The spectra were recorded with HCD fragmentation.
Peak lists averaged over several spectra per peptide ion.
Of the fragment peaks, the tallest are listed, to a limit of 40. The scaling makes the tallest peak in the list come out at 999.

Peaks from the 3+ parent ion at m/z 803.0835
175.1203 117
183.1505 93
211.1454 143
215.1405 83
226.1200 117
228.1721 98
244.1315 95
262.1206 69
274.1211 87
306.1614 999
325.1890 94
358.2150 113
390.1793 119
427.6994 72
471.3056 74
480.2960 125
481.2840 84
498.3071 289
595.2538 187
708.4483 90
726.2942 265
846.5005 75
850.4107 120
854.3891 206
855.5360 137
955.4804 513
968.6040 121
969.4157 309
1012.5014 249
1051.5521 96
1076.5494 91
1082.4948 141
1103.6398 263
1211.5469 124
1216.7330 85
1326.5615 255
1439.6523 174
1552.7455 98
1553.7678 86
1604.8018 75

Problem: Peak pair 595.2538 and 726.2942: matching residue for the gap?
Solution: The observed gap, 131.0404, agrees with the residue mass of methionine (M), 131.0405.

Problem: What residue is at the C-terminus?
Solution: Residue: arginine (R).

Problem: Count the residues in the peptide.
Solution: A total of 21 residues.

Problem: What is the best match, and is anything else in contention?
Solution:
1) VGVKNPLFLLDEIDKMSSDMR	99%

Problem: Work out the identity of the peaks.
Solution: 175.1203 y(1), 183.1505 int PL-CO, 211.1454 int PL, 228.1721 a(3), 244.1315 int DK, 306.1614 y(2), 325.1890 int NPL, 358.2150 int PLF, 427.6994 y(7)++, 471.3056 int PLFL, 480.2960 b(5)-H2O, 481.2840 b(5)-NH3, 498.3071 b(5), 595.2538 y(5), 708.4483 b(7), 726.2942 y(6), 850.4107 y(14)++, 854.3891 y(7), 955.4804 y(16)++, 968.6040 b(9), 969.4157 y(8), 1012.5014 y(17)++, 1051.5521 b(19)++, 1076.5494 y(18)++, 1082.4948 y(9), 1211.5469 y(10), 1439.6523 y(12), 1552.7455 y(13), 1553.7678 y(13) 13C

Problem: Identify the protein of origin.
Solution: Lon protease (lon, P0A9M0), residues 413 to 433.

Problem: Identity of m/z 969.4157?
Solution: The ion y(8) accounts for m/z 969.4157: the last 8 residues (DKMSSDMR), charge 1+.